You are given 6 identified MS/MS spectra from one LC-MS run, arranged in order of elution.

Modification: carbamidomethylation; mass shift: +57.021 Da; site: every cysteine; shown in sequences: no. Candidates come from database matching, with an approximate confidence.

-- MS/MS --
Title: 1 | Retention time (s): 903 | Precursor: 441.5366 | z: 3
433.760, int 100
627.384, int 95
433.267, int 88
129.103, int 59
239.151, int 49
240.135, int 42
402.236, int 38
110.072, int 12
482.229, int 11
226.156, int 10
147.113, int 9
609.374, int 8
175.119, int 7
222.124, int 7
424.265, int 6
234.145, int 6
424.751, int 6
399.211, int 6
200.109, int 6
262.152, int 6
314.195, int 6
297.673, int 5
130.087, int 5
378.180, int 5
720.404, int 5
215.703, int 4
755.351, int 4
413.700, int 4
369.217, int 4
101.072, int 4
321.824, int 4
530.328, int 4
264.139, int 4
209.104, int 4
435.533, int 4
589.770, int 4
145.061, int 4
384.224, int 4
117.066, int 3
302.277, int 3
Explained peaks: 175.119 y1 +R, 262.152 y2 +S, 399.211 y3 +H, 200.109 y3++, 264.139 y5++ +GA, 755.351 y9, 378.180 y9++, 413.700 y10++ +A, 482.229 y11++ +H, 589.770 y13++ +SQ, 145.061 b2 +GS, 117.066 a2, 435.533 parent-H2O+++, 101.072 immonium Q, 110.072 immonium H
Possible sequences: {"GSSQHAGGGGGAHSR": "90%"}

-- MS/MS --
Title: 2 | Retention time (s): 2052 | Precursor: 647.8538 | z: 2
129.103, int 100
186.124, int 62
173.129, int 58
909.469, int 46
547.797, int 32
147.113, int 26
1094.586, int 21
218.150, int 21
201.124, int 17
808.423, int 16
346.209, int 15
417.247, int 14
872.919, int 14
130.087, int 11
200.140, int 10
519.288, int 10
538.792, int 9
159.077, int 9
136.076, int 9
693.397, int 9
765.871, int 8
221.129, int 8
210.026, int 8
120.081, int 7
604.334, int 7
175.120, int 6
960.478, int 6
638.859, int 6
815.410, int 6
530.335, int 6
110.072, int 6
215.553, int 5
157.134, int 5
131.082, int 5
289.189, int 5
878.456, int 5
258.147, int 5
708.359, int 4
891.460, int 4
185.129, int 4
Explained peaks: 147.113 y1 +K, 218.150 y2 +A, 289.189 y3 +A, 346.209 y4 +G, 417.247 y5 +A, 530.335 y6 +L, 693.397 y7 +Y, 808.423 y8 +D, 909.469 y9 +T, 519.288 y10++ +K, 1094.586 y11 +G, 547.797 y11++, 604.334 y12++ +L, 201.124 b2 +SL, 258.147 b3 +G, 878.456 b8, 129.103 y1-H2O, 130.087 y1-NH3, 200.140 y2-H2O, 891.460 y9-H2O, 538.792 y11-H2O++, 173.129 a2, 157.134 int LA-CO, 185.129 int LA, 186.124 int GK, 136.076 immonium Y
Possible sequences: {"SLGKTDYLAGAAK": "99%"}

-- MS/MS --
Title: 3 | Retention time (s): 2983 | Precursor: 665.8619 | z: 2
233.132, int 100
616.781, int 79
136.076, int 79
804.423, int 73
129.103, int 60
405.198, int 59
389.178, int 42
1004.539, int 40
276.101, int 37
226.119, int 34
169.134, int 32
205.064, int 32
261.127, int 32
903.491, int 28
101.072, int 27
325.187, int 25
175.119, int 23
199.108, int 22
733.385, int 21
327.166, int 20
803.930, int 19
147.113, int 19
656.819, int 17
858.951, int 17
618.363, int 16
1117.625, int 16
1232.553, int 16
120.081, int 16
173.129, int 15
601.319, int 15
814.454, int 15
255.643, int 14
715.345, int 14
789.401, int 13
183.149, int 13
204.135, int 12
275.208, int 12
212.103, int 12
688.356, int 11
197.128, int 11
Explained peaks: 147.113 y1 +K, 204.135 y2 +G, 205.064 b2 +M[Oxidation]G, 276.101 b3 +A, 129.103 y1-H2O, 212.103 b3-CH4SO, 325.187 b4-CH4SO, 101.072 immonium Q
Possible sequences: {"M[Oxidation]GALQAQLLGQGK": "90%"}
Likely also present: M[Oxidation]IQPQTYLTVADNTGAKK (3+), giving 261.127 b2, 275.208 y2, 715.345 b6, 733.385 y7, 804.423 y8, 903.491 y9, 1004.539 y10, 1117.625 y11

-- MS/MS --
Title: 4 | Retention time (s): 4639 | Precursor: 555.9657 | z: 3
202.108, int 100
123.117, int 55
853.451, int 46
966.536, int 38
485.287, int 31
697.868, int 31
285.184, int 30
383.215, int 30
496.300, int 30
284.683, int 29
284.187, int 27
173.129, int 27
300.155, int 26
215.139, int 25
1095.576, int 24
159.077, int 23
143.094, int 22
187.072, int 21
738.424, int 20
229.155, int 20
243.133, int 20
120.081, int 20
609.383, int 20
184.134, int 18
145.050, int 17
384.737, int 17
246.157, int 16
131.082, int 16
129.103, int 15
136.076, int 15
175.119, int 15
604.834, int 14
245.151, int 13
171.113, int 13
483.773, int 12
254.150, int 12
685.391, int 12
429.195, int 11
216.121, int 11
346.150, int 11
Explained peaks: 175.119 y1 +R, 246.157 y2 +A, 383.215 y3 +H, 496.300 y4 +L, 609.383 y5 +I, 738.424 y6 +E, 853.451 y7 +D, 966.536 y8 +L, 483.773 y8++, 1095.576 y9 +E, 604.834 y10++ +L, 697.868 y12++ +GE, 159.077 b2 +AS, 254.150 b3-H2O, 131.082 a2, 300.155 int IGE, 429.195 int GELE
Possible sequences: {"ASIGELELDEILHAR": "99%"}

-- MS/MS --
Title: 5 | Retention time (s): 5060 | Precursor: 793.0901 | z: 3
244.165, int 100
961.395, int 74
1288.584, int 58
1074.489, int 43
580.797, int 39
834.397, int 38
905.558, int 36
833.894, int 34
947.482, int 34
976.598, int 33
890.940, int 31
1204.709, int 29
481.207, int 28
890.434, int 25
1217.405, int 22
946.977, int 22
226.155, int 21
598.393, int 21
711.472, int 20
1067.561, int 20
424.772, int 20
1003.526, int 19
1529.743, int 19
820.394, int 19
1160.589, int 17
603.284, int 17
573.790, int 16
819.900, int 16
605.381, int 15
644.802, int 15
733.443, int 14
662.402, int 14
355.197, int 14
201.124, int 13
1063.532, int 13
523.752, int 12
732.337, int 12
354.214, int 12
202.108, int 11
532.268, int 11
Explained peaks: 244.165 y2 +PK, 598.393 y5 +LLQ, 711.472 y6 +I, 424.772 y7++ +H, 905.558 y8 +G, 976.598 y9 +A, 1204.709 y11 +DI, 603.284 b5, 732.337 b6 +E, 961.395 b8 +ND, 481.207 b8++, 1074.489 b9 +L, 1288.584 b11 +VD, 644.802 b11++, 1529.743 b14 +IAG, 833.894 b15++ +H, 890.434 b16++ +I, 946.977 b17++ +L, 1003.526 b18++ +L, 1067.561 b19++ +Q, 226.155 y2-H2O, 354.214 y3-H2O, 355.197 y3-NH3, 201.124 int SL, 834.397 b15++ iso1, 890.940 b16++ iso1, 947.482 b17++ iso1
Possible sequences: {"MRSLDENDLVDIAGHILLQPK": "99%"}

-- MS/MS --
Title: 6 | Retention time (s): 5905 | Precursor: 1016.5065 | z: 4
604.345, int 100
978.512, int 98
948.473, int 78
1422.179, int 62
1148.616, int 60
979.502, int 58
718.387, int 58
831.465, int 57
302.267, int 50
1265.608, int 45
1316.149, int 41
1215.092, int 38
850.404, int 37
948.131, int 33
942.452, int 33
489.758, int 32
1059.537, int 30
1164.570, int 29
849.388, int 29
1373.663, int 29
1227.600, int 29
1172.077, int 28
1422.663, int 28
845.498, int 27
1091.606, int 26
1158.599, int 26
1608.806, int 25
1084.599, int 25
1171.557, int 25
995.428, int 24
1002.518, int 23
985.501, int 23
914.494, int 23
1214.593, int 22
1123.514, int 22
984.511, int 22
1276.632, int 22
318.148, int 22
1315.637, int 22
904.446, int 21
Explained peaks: 604.345 y5, 718.387 y6 +N, 831.465 y7 +L, 978.512 y8 +M[Oxidation], 489.758 y8++, 1091.606 y9 +I, 1148.616 y10 +G, 1171.557 y22++, 849.388 b8, 1059.537 b10 +PL, 1158.599 b11 +V, 1608.806 b15, 1227.600 b23++, 1422.663 b27++, 318.148 int GIM[Oxidation]
Possible sequences: {"GVIGYTEEPLVSTDFISDSRSSIFDAGAGIM[Oxidation]LNPNFVK": "90%"}

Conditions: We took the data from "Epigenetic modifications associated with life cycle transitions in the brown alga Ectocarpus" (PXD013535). The sample under study is from Ectocarpus siliculosus. Experimental condition: strain: Ec32; material: histones from isolated nuclei; extract: acid-extracted histones, SDS-PAGE gel band, protease digest. The proteins had been digested by trypsin. Instrument: Q Exactive HF-X (fragmentation by HCD).